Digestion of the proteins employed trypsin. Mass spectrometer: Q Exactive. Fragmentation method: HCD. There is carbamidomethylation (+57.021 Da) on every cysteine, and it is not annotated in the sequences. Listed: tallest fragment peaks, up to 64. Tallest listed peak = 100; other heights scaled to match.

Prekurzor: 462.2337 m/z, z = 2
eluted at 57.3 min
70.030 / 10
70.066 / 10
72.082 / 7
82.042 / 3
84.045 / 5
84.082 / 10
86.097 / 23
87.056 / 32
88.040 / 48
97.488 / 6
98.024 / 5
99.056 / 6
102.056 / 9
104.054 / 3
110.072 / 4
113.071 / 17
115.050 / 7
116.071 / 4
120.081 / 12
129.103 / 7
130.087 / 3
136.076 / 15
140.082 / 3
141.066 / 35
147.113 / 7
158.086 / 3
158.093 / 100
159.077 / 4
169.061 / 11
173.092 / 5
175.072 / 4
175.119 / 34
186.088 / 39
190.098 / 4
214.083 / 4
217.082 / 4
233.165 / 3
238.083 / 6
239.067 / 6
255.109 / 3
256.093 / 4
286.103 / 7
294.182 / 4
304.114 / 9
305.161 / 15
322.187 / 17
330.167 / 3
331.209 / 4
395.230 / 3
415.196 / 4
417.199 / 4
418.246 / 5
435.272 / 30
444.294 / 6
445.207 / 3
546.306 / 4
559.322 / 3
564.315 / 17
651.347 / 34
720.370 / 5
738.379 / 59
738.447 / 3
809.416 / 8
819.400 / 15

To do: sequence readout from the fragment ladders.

The precursor m/z of 462.2337 at charge 2+ translates to a neutral mass of 922.453 Da.

y ions, from the C-terminus, starting at water plus a proton (19.018):
y1 175.119: +156.101 = R
y2 322.187: +147.068 = F
y3 435.272: +113.085 = L/I
y4 564.315: +129.043 = E
y5 651.347: +87.032 = S
y6 738.379: +87.032 = S
y7 809.416: +71.037 = A
Mass difference, last y ion to MH+: 114.04 = N

Sequence matched: NASSELFR (theoretical mass 922.451 Da). The mass differences alone cannot distinguish L from I.

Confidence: high
Fragment matches: 84.045 (immonium E-H2O), 86.097 (immonium L/I), 87.056 (a1), 102.056 (immonium E), 120.081 (immonium F), 141.066 (AS-H2O internal), 158.093 (a2), 159.077 (AS internal), 169.061 (b2-NH3), 175.072 (SS internal), 175.119 (y1), 186.088 (b2), 217.082 (SE internal), 255.109 (b3-H2O), 256.093 (b3-NH3), 286.103 (SSE-H2O internal), 304.114 (SSE internal), 305.161 (y2-NH3), 322.187 (y2), 330.167 (SEL internal), 417.199 (SSEL internal), 418.246 (y3-NH3), 435.272 (y3), 546.306 (y4-H2O), 564.315 (y4), 651.347 (y5), 720.370 (y6-H2O), 738.379 (y6), 809.416 (y7)